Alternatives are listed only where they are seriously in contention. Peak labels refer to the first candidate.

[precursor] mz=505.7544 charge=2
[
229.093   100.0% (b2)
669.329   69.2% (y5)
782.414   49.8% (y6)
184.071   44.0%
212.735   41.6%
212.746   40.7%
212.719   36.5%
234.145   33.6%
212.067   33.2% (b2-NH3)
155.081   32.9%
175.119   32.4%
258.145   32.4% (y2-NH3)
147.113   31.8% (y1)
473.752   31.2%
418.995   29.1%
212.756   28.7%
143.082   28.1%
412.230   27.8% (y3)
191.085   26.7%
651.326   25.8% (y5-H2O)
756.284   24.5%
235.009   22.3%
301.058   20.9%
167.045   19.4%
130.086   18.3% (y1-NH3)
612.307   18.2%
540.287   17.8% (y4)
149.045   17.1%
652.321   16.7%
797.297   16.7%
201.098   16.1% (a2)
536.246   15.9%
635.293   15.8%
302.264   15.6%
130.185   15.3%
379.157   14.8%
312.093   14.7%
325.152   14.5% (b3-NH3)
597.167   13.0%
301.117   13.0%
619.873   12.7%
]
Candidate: NNIEQHQK
How sure: confident, 99%
Competing matches: n/a
Mods: none | Molecular formula: C41H67N15O15 | Theoretical neutral mass: 1009.4941 Da | Precursor mass error: +0.1 ppm | Intensity explained: 39% | Organism: Mus musculus

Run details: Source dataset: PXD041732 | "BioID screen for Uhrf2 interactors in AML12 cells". Origin (species): Mus musculus. Cells lysed in BioID buffer; biotinylated proteins captured on streptavidin Dynabeads, washed, on-bead trypsin digestion overnight; peptides in 3% acetonitrile/0.1% formic acid analysed by LC-MS/MS on a Q Exactive HF. Sample details: strain: AML12; material: hepatocyte cell line cells; genotype: doxycycline-inducible Uhrf2-BioID; treatment: doxycycline + MG-132; dose: doxycycline 10 ug/ml, MG-132 5 uM; medium: DMEM, 10% FBS, 1% penicillin/streptomycin, 50 uM biotin; extract: streptavidin pull-down of biotinylated proteins. Protein cleavage by trypsin. What were the spectra measured on? Q Exactive HF.